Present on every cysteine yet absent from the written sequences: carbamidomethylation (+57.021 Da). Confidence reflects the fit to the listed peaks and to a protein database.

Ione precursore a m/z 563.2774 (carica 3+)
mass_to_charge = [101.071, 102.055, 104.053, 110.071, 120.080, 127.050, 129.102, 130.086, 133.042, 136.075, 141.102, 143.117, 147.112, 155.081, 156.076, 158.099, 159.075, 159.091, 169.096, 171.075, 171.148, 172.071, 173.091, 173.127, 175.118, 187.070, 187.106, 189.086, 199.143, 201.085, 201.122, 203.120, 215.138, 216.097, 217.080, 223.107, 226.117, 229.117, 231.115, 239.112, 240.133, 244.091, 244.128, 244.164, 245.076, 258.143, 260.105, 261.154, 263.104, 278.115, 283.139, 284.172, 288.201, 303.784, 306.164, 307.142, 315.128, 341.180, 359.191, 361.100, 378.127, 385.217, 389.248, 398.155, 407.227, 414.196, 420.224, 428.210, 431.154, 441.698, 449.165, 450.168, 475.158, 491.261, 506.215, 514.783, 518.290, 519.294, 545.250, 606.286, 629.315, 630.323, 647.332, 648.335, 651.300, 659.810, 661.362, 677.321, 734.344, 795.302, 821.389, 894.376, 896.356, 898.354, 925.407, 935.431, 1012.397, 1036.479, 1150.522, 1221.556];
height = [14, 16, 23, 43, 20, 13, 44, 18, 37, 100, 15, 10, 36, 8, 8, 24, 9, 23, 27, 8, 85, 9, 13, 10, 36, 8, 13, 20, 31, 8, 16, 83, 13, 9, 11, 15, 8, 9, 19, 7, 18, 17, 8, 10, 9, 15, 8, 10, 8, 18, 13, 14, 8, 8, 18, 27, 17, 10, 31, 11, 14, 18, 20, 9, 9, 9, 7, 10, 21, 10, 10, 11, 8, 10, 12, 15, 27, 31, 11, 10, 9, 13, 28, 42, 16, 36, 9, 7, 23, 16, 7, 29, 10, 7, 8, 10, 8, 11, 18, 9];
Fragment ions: 147.112 -> y1 +K; 284.172 -> y2 +H; 385.217 -> y3 +T; 661.362 -> y5 +YI; 821.389 -> y6 +C; 935.431 -> y7 +N; 1036.479 -> y8 +T; 1150.522 -> y9 +N; 1221.556 -> y10 +A; 659.810 -> y11 2+ +P; 199.143 -> b2 +VV; 129.102 -> y1-H2O; 130.086 -> y1-NH3; 651.300 -> y11-NH3 2+; 171.148 -> a2; 283.139 -> int NPA; 110.071 -> Imm-H; 133.042 -> Imm-C(cam); 136.075 -> Imm-Y
Suggested sequence: VVGNPANTNCYITHK (confidence 99%)
Mods: only the fixed ones; Molecular formula: C72H114N22O23S; Mass error: -2.6 ppm; Cleavages seen: 11 of 14; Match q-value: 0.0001; Observed mass: 1686.810 Da; Residues the ladder does not order: G3-N4, Y11-I12

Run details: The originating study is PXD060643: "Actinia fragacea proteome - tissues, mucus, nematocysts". Species sampled: Actinia fragacea. Conditions of this sample: extract: SDT buffer protein extract, trypsin digest. The digestion used trypsin. Mass spectrometer Q Exactive HF, fragmentation HCD.